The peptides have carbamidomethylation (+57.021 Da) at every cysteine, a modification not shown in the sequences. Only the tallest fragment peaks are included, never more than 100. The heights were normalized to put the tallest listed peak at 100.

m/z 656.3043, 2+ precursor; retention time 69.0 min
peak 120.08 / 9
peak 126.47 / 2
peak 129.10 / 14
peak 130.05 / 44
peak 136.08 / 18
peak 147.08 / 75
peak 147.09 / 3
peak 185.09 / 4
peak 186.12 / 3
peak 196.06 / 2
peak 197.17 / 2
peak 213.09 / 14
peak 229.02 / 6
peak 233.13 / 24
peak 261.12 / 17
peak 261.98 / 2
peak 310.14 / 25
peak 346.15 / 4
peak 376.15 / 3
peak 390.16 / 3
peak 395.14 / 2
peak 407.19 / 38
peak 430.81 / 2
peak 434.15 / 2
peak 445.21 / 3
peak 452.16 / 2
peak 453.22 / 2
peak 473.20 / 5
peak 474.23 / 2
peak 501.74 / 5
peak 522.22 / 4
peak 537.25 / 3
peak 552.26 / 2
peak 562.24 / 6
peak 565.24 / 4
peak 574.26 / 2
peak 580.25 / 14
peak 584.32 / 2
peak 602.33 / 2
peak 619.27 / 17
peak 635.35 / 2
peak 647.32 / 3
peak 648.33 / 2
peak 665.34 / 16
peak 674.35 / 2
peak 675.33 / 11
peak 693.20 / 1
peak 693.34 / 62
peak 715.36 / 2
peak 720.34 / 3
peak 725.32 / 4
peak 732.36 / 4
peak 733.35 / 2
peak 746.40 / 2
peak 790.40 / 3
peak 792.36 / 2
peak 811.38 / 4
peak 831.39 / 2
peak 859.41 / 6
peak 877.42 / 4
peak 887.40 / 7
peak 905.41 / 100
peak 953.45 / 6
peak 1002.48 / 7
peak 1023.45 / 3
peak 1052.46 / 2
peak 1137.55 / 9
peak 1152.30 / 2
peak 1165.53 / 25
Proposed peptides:
1) KGCSFLPDPYQ 99%
Modifications: only the fixed ones
Calculated monoisotopic mass: 1310.5965 Da
Error: -1.9 ppm
Matched intensity: 84%
Backbone bonds with an ion: 8 of 10
Taxon: Homo sapiens
Measured neutral mass: 1310.594 Da
Fragment ions: y1 147.08, y2 310.14, y3 407.19, y4 522.22, y5 619.27, y6 732.36, b2 186.12, b3 346.15, b5 580.25, b6 693.34, b7 790.40, b8 905.41, b9 1002.48, b9^2 501.74, b10 1165.53, y1-NH3 130.05, y3-NH3 390.16, b5-H2O 562.24, b6-H2O 675.33, b8-H2O 887.40, b10-H2O^2 574.26, a5 552.26, a6 665.34, a8 877.42, internal PD-CO 185.09, internal PD 213.09, internal PY-CO 233.13, internal PY 261.12, internal DPY 376.15, internal CSF 395.14, internal GCSF 452.16, internal PDPY 473.20, imm. F 120.08, imm. Y 136.08

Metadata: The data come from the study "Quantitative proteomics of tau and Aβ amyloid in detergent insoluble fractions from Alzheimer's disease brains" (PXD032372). The sample analysed here came from Homo sapiens. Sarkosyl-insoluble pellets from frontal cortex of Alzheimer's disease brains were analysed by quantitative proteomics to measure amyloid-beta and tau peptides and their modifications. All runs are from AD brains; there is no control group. Recorded for this sample: material: frontal cortex; clinical group: Alzheimer's disease. The enzyme used for digestion was Lys-N. MS/MS on Orbitrap Eclipse, fragmentation by HCD.